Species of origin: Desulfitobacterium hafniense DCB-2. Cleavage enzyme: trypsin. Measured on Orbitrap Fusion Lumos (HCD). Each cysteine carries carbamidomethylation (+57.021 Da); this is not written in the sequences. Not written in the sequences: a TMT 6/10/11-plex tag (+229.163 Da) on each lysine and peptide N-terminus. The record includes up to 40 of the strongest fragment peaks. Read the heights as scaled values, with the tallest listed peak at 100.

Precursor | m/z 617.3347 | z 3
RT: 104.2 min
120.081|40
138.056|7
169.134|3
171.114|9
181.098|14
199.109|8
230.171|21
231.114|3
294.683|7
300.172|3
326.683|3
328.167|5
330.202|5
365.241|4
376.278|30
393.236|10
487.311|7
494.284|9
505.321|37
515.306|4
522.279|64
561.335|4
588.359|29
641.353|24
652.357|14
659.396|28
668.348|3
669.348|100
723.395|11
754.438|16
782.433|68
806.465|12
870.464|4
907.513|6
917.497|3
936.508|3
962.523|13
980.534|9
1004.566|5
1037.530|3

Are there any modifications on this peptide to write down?
Yes, the following: oxidation on M9.

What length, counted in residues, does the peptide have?
Number of residues: 11.

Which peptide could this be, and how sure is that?
YEFIPTFAM[+15.9949]EK (0.99)

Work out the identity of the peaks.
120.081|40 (imm(F))
138.056|7 (unknown)
169.134|3 (unknown)
171.114|9 (int PT-CO)
181.098|14 (int PT-H2O)
199.109|8 (int PT)
230.171|21 (intact tag)
231.114|3 (unknown)
294.683|7 (y3-CH4SO^2)
300.172|3 (unknown)
326.683|3 (y3^2)
328.167|5 (unknown)
330.202|5 (unknown)
365.241|4 (a1)
376.278|30 (y1)
393.236|10 (b1)
487.311|7 (y2-H2O)
494.284|9 (a2)
505.321|37 (y2)
515.306|4 (unknown)
522.279|64 (b2)
561.335|4 (unknown)
588.359|29 (y3-CH4SO)
641.353|24 (a3)
652.357|14 (y3)
659.396|28 (y4-CH4SO)
668.348|3 (unknown)
669.348|100 (b3)
723.395|11 (y4)
754.438|16 (a4)
782.433|68 (b4)
806.465|12 (y5-CH4SO)
870.464|4 (y5)
907.513|6 (y6-CH4SO)
917.497|3 (unknown)
936.508|3 (unknown)
962.523|13 (b6-H2O)
980.534|9 (b6)
1004.566|5 (y7-CH4SO)
1037.530|3 (unknown)

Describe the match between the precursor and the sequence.
By calculation the m/z is 617.3319, which means an error of +4.6 ppm.

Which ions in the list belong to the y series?
y1, y2, y3, y4 and y5.